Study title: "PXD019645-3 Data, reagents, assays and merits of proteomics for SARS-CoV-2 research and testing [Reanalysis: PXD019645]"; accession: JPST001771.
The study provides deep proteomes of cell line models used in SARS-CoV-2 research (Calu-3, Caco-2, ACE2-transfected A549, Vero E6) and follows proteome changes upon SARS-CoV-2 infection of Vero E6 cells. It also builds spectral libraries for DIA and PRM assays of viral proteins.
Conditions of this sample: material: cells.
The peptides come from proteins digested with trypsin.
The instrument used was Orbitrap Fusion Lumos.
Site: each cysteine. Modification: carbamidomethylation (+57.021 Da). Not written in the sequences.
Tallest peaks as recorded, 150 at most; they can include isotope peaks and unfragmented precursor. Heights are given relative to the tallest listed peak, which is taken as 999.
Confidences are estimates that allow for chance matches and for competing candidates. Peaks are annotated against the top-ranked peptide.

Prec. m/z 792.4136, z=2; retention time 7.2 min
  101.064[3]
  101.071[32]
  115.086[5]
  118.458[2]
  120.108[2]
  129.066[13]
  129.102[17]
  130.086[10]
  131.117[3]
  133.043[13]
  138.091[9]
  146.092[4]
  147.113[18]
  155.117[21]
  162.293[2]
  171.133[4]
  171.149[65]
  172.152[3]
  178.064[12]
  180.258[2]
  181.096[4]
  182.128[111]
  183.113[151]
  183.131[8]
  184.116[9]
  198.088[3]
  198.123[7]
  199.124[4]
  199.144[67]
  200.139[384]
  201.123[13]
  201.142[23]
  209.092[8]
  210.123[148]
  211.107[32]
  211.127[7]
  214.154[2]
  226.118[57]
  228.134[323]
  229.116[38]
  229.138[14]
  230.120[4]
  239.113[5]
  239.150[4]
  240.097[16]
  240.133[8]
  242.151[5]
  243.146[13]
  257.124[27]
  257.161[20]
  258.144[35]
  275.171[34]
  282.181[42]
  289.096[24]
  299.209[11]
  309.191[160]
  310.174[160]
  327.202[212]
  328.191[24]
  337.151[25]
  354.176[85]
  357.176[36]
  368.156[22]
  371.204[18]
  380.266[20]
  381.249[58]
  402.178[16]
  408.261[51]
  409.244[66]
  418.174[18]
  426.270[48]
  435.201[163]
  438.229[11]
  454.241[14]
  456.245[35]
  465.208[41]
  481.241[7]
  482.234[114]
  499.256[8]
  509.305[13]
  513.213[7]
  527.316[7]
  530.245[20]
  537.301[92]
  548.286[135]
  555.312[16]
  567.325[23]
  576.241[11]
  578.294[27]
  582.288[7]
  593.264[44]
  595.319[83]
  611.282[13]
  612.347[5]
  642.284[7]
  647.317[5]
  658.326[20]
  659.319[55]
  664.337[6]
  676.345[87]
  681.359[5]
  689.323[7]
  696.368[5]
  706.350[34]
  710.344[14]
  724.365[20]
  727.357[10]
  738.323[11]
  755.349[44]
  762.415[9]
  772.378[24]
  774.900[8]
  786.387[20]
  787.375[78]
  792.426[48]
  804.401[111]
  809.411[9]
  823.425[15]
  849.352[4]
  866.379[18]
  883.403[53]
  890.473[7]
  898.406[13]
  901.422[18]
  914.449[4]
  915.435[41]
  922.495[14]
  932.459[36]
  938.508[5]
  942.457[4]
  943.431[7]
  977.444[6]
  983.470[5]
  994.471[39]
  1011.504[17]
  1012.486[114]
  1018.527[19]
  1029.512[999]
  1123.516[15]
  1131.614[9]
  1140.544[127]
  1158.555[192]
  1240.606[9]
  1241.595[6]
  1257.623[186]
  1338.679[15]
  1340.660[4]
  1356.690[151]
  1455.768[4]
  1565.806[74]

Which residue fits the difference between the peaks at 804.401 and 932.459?
The spacing of 128.058 matches glutamine (Q), whose residue mass is 128.059.

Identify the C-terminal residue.
Lysine, K.

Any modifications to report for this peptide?
None.

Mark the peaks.
101.071 = a1; 129.102 = y1-H2O; 130.086 = y1-NH3; 133.043 = imm(C(cam)); 147.113 = y1; 171.149 = VV-CO internal; 172.152 = VV-CO internal 13C; 198.123 = PQ-CO internal; 199.144 = VV internal; 200.139 = a2; 201.123 = VE-CO internal; 201.142 = a2 13C; 210.123 = b2-H2O; 211.107 = b2-NH3; 211.127 = b2-H2O 13C; 214.154 = QL-CO internal; 226.118 = PQ internal; 228.134 = b2; 229.116 = VE internal; 229.138 = b2 13C; 230.120 = VE internal 13C; 242.151 = QL internal; 257.124 = QQ internal; 257.161 = y2-H2O; 258.144 = y2-NH3; 275.171 = y2; 289.096 = CQ internal; 299.209 = a3; 309.191 = b3-H2O; 310.174 = b3-NH3; 327.202 = b3; 354.176 = PQQ internal; 402.178 = QLC internal; 408.261 = b4-H2O; 409.244 = b4-NH3; 418.174 = y3-NH3; 426.270 = b4; 435.201 = y3; 482.234 = PQQQ internal; 527.316 = a5; 537.301 = b5-H2O; 548.286 = y4; 555.312 = b5; 595.319 = PQQQL internal; 659.319 = y5-NH3; 676.345 = y5; 755.349 = PQQQLC internal; 762.415 = b7-H2O; 787.375 = y6-NH3; 804.401 = y6; 890.473 = b8-H2O; 915.435 = y7-NH3; 932.459 = y7; 1012.486 = y8-NH3; 1018.527 = b9-H2O; 1029.512 = y8; 1131.614 = b10-H2O; 1140.544 = y9-H2O; 1158.555 = y9; 1240.606 = y10-NH3; 1257.623 = y10; 1338.679 = y11-H2O; 1356.690 = y11; 1455.768 = y12

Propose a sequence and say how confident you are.
QVVVEPQQQLCQK
Probability: 0.99

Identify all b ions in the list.
b2, b3, b4 and b5.

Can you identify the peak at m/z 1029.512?
The ion observed at m/z 1029.512 is y8. It represents the last 8 residues (PQQQLCQK), charge 1+.